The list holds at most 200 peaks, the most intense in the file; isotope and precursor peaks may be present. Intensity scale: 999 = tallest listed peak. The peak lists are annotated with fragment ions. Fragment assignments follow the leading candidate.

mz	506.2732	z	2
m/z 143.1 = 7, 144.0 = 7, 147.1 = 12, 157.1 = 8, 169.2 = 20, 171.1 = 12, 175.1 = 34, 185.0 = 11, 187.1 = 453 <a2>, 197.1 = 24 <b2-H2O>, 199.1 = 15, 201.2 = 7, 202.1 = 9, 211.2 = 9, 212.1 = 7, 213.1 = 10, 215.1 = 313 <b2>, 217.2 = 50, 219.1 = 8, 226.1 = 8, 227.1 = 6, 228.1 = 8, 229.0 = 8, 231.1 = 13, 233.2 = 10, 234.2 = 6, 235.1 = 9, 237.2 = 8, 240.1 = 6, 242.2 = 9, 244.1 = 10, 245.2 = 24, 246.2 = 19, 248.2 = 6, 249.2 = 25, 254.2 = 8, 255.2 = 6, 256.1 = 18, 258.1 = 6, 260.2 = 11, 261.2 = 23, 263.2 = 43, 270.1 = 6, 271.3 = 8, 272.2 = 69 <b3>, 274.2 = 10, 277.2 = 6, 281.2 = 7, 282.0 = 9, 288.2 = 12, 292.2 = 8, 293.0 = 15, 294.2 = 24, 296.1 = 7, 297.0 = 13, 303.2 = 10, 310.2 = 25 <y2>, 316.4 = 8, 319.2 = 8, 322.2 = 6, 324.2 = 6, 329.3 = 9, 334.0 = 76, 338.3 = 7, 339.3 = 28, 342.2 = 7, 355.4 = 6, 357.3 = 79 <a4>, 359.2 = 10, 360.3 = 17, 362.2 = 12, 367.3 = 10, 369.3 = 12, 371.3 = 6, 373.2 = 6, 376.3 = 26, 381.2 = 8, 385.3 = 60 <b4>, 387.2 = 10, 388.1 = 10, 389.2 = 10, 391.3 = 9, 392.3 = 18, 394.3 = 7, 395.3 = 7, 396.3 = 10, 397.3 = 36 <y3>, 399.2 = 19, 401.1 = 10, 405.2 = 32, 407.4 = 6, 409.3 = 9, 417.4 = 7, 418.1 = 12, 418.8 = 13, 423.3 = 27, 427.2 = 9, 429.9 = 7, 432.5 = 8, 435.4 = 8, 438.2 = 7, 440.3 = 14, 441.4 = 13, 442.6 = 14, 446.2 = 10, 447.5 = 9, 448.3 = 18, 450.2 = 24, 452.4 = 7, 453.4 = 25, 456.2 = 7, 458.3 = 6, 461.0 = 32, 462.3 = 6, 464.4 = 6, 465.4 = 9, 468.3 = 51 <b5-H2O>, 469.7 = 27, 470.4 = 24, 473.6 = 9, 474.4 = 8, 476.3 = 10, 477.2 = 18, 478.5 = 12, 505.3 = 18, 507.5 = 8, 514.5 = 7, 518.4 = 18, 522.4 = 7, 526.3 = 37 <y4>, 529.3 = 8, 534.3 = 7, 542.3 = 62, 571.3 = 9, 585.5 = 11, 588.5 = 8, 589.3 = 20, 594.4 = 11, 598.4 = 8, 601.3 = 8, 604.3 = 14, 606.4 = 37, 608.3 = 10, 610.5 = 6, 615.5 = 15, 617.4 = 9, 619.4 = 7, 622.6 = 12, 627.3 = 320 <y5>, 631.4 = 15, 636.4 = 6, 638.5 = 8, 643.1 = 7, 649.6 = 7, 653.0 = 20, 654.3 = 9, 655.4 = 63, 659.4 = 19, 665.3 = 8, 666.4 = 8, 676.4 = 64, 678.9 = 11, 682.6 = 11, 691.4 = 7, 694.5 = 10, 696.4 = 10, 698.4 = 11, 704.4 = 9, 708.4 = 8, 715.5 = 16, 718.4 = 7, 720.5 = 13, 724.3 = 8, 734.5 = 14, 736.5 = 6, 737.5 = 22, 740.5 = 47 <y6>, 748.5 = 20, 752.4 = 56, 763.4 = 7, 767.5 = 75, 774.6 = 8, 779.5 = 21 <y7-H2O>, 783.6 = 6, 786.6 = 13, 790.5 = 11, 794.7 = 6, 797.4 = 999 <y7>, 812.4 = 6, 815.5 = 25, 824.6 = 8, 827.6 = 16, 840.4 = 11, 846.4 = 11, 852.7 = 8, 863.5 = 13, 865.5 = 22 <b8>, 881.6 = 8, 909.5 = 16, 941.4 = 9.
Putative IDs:
#1 TLGITESYK, 0.99
Modified residues: none; Formula: C45H74N10O16; Theoretical neutral mass: 1010.5284 Da; Intensity explained: 50%; Bond coverage: 7 of 8; Protein: CCT-beta (CGC20_32745, A0A3S7X0N9); Residues: 489-497; Neutral mass: 1010.532 Da

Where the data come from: This sample is of Leishmania donovani origin. Proteolytic enzyme: trypsin. Mass spectrometer used: LTQ Orbitrap Velos. Expect fragment mass errors of up to 0.5 m/z.